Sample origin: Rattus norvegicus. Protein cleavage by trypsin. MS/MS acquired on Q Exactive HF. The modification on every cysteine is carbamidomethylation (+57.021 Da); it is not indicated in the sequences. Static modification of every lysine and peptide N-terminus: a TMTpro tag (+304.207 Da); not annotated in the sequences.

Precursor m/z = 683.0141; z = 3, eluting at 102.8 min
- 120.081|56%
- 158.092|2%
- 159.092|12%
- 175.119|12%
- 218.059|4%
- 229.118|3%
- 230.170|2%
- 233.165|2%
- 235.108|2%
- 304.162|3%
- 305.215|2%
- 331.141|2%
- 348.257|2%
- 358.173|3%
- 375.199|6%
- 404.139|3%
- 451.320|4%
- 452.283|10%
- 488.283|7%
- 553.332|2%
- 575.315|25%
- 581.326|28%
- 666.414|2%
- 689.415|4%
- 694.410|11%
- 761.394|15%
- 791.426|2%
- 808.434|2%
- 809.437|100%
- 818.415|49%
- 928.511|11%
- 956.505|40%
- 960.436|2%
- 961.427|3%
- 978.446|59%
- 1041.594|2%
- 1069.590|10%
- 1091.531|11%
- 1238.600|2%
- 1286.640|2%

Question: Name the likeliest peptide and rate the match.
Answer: FEIDFLCGWSLAER
P(correct): 99%

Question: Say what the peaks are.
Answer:
175.119: y1 +R
304.162: y2 +E
375.199: y3 +A
488.283: y4 +L
575.315: y5 +S
761.394: y6 +W
818.415: y7 +G
978.446: y8 +C
1091.531: y9 +L
1238.600: y10 +F
452.283: b1 +F
581.326: b2 +E
694.410: b3 +I
809.437: b4 +D
956.505: b5 +F
1069.590: b6 +L
1286.640: b8 +CG
158.092: y1-NH3
358.173: y3-NH3
960.436: y8-H2O
961.427: y8-NH3
791.426: b4-H2O
553.332: a2
666.414: a3
928.511: a5
1041.594: a6
218.059: internal CG
229.118: internal ID
331.141: internal GWS
404.139: internal CGW
120.081: immonium F
159.092: immonium W
305.215: whole tag

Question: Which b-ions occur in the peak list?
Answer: b1, b2, b3, b4, b5, b6 and b8.

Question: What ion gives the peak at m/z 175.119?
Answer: The signal at m/z 175.119 is annotated y1: the last residue (R), charge 1+.